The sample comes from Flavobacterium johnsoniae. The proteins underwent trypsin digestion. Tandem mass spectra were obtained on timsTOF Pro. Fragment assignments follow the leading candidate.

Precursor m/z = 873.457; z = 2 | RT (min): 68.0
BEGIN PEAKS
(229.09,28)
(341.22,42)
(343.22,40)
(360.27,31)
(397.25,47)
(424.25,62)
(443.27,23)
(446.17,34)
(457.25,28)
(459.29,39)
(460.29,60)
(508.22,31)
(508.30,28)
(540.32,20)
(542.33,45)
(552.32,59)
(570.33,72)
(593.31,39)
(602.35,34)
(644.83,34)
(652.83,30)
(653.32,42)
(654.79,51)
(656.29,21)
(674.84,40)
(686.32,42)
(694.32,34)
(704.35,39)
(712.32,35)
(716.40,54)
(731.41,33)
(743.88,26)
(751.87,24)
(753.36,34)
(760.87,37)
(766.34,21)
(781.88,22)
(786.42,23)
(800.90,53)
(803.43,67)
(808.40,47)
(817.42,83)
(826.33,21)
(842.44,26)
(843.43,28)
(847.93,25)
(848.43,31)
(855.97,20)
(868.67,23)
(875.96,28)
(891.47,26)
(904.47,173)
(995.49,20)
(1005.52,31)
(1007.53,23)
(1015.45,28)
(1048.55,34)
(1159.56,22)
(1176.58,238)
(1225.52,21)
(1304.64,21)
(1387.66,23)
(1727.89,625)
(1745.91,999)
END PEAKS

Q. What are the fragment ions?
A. prec at 1745.91, y11 at 1176.58, y8 at 904.47, b5 at 570.33, y7 at 803.43, b4-H2O at 424.25, b5-H2O at 552.32, y6 at 716.40, y15-NH3^2 at 808.40, b3 at 341.22, y5 at 602.35, y9 at 1005.52, y12^2 at 652.83, b8 at 842.44, b13 at 1387.66, y11-NH3 at 1159.56, y12 at 1304.64

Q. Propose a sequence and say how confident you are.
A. ILNTQGNTTSNNEVLK [99%]

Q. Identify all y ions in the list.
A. y5, y6, y7, y8, y9, y11 and y12.

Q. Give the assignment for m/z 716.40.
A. The ion observed at m/z 716.40 is y6. It represents the last 6 residues (NNEVLK), charge 1+.